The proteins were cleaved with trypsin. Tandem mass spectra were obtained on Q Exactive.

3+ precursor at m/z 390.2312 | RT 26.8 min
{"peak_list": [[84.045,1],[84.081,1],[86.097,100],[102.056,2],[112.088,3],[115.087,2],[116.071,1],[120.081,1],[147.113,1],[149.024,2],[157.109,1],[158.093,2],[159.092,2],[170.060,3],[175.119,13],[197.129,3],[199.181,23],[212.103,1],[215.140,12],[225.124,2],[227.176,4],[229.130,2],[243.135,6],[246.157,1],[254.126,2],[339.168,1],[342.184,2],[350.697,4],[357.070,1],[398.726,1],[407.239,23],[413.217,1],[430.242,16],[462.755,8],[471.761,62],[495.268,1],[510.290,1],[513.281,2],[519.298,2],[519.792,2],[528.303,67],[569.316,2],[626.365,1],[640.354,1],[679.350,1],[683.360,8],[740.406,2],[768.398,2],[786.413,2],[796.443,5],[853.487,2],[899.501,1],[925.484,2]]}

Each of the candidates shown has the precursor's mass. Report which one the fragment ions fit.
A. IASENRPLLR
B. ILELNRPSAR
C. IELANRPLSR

B = ILELNRPSAR.

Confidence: very strong, 99%
Assignments: 175.119 y1, 246.157 y2, 430.242 y4, 350.697 y6++, 407.239 y7++, 471.761 y8++, 528.303 y9++, 227.176 b2, 157.109 y1-H2O, 158.093 y1-NH3, 229.130 y2-NH3, 413.217 y4-NH3, 569.316 y5-NH3, 683.360 y6-NH3, 342.184 y6-NH3++, 796.443 y7-NH3, 398.726 y7-NH3++, 925.484 y8-NH3, 462.755 y8-H2O++, 519.298 y9-H2O++, 519.792 y9-NH3++, 199.181 a2, 215.140 internal-LE-CO, 225.124 internal-LE-H2O, 243.135 internal-LE, 513.281 internal-ELNR, 84.045 E-H2O immonium, 86.097 L/I immonium, 102.056 E immonium, 112.088 R-NH3 immonium